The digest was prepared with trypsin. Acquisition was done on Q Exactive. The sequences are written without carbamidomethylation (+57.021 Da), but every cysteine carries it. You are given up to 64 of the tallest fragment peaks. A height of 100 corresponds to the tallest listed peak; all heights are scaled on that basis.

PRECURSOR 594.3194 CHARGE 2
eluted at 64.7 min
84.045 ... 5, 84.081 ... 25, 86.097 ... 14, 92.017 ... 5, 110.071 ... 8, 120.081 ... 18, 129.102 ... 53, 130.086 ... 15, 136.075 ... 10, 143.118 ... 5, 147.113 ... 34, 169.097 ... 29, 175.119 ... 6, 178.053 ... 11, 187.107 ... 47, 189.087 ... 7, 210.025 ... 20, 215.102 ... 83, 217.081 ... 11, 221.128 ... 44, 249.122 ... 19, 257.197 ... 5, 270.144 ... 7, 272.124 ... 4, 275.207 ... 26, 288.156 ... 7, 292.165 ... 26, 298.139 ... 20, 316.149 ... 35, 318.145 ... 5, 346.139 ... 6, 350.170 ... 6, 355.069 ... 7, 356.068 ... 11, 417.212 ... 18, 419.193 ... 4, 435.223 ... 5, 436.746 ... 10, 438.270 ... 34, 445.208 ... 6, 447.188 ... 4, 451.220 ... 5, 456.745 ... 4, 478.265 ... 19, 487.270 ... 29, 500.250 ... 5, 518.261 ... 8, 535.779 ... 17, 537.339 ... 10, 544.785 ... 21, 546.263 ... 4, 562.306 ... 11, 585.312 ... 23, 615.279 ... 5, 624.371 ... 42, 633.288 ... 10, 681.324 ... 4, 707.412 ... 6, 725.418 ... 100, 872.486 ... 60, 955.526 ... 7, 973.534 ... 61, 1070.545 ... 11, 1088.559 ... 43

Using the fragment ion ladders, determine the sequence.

The precursor, m/z 594.3194 with charge state 2+, has neutral mass 1186.624 Da.

The y series goes from the C-terminus, and its starting value is water plus a proton (19.018):
y1 147.113: +128.095 = K
y2 275.207: +128.094 = K
y3 438.270: +163.063 = Y
y4 537.339: +99.069 = V
y5 624.371: +87.032 = S
y6 725.418: +101.047 = T
y7 872.486: +147.068 = F
y8 973.534: +101.048 = T
y9 1088.559: +115.025 = D
From the end of the y ladder to the whole peptide (MH+): 99.07 = V

b series (read from the N-terminus; start 1.007, a proton):
b2 215.102: +214.095 = maybe D + V; order not shown
b3 316.149: +101.047 = T

We match the spectrum to VDTFTSVYKK, calculated mass 1186.623 Da.

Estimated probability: 0.99
Peak identities: {"84.081": "imm K-NH3", "120.081": "imm F", "129.102": "y1-H2O", "130.086": "y1-NH3", "136.075": "imm Y", "147.113": "y1", "187.107": "a2", "189.087": "internal TS", "215.102": "b2", "217.081": "internal DT", "221.128": "internal TF-CO", "249.122": "internal TF", "257.197": "y2-H2O", "275.207": "y2", "288.156": "a3", "292.165": "internal YK", "298.139": "b3-H2O", "316.149": "b3", "350.170": "internal TFT", "435.223": "internal FTSV", "436.746": "y7^2", "438.270": "y3", "445.208": "b4-H2O", "451.220": "internal TSVY", "478.265": "y8-H2O^2", "487.270": "y8^2", "535.779": "y9-H2O^2", "537.339": "y4", "544.785": "y9^2", "585.312": "p-H2O^2", "624.371": "y5", "633.288": "b6-H2O", "707.412": "y6-H2O", "725.418": "y6", "872.486": "y7", "955.526": "y8-H2O", "973.534": "y8", "1070.545": "y9-H2O", "1088.559": "y9"}